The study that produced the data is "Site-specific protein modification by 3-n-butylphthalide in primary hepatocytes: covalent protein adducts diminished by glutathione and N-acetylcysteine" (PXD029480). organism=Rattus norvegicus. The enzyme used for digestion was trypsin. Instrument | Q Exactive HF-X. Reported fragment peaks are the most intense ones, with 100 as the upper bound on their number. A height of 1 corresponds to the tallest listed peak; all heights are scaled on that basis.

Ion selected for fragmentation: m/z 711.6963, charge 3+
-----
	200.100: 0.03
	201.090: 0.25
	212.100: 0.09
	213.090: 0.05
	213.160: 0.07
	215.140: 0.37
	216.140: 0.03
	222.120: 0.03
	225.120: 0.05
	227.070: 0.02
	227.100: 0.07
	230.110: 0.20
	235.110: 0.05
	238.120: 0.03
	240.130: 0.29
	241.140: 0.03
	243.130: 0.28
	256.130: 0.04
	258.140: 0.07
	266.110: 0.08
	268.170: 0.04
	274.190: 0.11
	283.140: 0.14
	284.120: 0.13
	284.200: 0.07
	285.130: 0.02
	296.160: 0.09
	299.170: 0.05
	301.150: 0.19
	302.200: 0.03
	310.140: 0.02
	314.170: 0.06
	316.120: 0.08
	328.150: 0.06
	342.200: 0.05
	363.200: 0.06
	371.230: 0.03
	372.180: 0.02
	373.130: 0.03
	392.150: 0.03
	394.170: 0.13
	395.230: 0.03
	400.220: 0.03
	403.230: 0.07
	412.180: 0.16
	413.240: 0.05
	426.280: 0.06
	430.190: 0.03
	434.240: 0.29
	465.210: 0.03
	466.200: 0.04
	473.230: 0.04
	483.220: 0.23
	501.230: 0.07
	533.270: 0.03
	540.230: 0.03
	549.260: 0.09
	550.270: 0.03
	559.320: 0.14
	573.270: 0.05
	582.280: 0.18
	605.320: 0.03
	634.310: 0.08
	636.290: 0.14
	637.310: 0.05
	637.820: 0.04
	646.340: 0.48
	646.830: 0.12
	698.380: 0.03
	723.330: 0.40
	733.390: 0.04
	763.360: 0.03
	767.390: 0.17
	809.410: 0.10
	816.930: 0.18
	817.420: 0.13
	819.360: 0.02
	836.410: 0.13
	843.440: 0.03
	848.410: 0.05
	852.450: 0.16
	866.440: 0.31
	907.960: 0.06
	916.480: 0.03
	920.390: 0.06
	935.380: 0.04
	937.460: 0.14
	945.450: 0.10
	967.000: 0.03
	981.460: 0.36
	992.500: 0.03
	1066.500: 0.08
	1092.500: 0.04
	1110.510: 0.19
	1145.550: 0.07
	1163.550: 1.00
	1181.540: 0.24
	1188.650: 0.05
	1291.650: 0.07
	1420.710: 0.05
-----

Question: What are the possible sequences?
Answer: EATQAVLEKPETLSSDASTR [0.99]

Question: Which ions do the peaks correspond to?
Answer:
| m/z | ion |
|---|---|
| 363.20 | y3 |
| 434.24 | y4 |
| 549.26 | y5 |
| 636.29 | y6 |
| 723.33 | y7 |
| 836.41 | y8 |
| 937.46 | y9 |
| 1066.50 | y10 |
| 1163.55 | y11 |
| 582.28 | y11(2+) |
| 1291.65 | y12 |
| 646.34 | y12(2+) |
| 1420.71 | y13 |
| 767.39 | y14(2+) |
| 816.93 | y15(2+) |
| 852.45 | y16(2+) |
| 916.48 | y17(2+) |
| 967.00 | y18(2+) |
| 201.09 | b2 |
| 430.19 | b4 |
| 501.23 | b5 |
| 310.14 | y6-NH3(2+) |
| 1145.55 | y11-H2O |
| 573.27 | y11-H2O(2+) |
| 637.82 | y12-NH3(2+) |
| 843.44 | y16-H2O(2+) |
| 907.96 | y17-NH3(2+) |
| 284.12 | b3-H2O |
| 412.18 | b4-H2O |
| 483.22 | b5-H2O |
| 213.16 | int(VL) |
| 215.14 | int(TL) |
| 283.14 | int(ATQ-H2O) |
| 284.20 | int(AVL) |
| 299.17 | int(QAV) |
| 301.15 | int(ATQ) |
| 328.15 | int(PET) |
| 342.20 | int(VLE) |
| 371.23 | int(LEK) |
| 400.22 | int(TQAV) |
| 413.24 | int(AVLE) |

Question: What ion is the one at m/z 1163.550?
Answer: What appears at m/z 1163.550 is y11, namely the last 11 residues (PETLSSDASTR), charge 1+.

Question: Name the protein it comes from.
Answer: Very long-chain specific acyl-CoA dehydrogenase, mitochondrial (Acadvl, P45953), residues 43 to 62.